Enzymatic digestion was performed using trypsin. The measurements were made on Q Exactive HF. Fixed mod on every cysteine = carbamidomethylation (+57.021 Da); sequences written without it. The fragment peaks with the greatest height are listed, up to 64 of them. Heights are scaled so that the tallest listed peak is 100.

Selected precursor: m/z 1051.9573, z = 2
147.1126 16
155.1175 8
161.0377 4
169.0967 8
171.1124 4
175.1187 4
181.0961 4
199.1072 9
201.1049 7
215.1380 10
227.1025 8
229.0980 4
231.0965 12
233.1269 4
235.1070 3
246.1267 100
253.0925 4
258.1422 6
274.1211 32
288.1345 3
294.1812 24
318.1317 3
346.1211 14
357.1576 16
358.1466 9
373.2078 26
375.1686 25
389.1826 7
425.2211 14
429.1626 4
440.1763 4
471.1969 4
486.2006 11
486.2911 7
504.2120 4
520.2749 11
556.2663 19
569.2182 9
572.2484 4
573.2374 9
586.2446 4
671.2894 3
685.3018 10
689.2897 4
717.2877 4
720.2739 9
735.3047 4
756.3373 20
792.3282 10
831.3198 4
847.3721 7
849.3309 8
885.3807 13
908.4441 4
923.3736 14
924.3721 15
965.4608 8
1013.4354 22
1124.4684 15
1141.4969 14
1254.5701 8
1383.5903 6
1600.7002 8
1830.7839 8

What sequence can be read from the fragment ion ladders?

The precursor appears at m/z 1051.9573 with charge 2+; its neutral mass is 2101.900 Da.

y ladder (C-terminus first), start = water + proton (19.018):
y1 147.1126: +128.0948 = K
y2 294.1812: +147.0686 = F
y3 425.2211: +131.0399 = M
y4 556.2663: +131.0452 = M
y5 685.3018: +129.0355 = E
y6 756.3373: +71.0355 = A
y7 885.3807: +129.0434 = E
y 1013.4354: +128.0547 = a gap that could be Q, or A + G
y 1141.4969: +128.0615 = Q
y 1254.5701: +113.0732 = L/I
From the last y ion up to MH+: 848.34 = an unread stretch

Take a proton (1.007) as the start and read the b series from the N-terminus:
b2 274.1211: +273.1138 = a gap that could be C(+57.02) + L/I, or S + W
b3 375.1686: +101.0475 = T
b4 504.2120: +129.0434 = E
b6 720.2739: +216.0619 = a gap that could be D + T, or E + S
b7 849.3309: +129.0570 = E

Result: <gap 273.1138>TE<gap 216.0619>ELQ<gap 128.0547>EAEMMFK, incomplete where a mass is shown. L stands for leucine or isoleucine, which have the same mass.

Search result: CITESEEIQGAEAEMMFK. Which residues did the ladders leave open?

273.1138: C(cam)I, 273.115 by calculation
216.0619: SE, 216.075 by calculation
128.0547: GA, 128.059 by calculation
Its calculated mass is 2101.901 Da, and the precursor gives 2101.900.

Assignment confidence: 0.99
Peaks accounted for: 147.11 [y1], 294.18 [y2], 425.22 [y3], 556.27 [y4], 685.30 [y5], 756.34 [y6], 885.38 [y7], 1013.44 [y9], 1141.50 [y10], 1254.57 [y11], 274.12 [b2], 375.17 [b3], 504.21 [b4], 720.27 [b6], 849.33 [b7], 1124.47 [y10-NH3], 357.16 [b3-H2O], 486.20 [b4-H2O], 573.24 [b5-H2O], 831.32 [b7-H2O], 246.13 [a2], 215.14 [int(IT)], 231.10 [int(TE)], 346.12 [int(ESE)]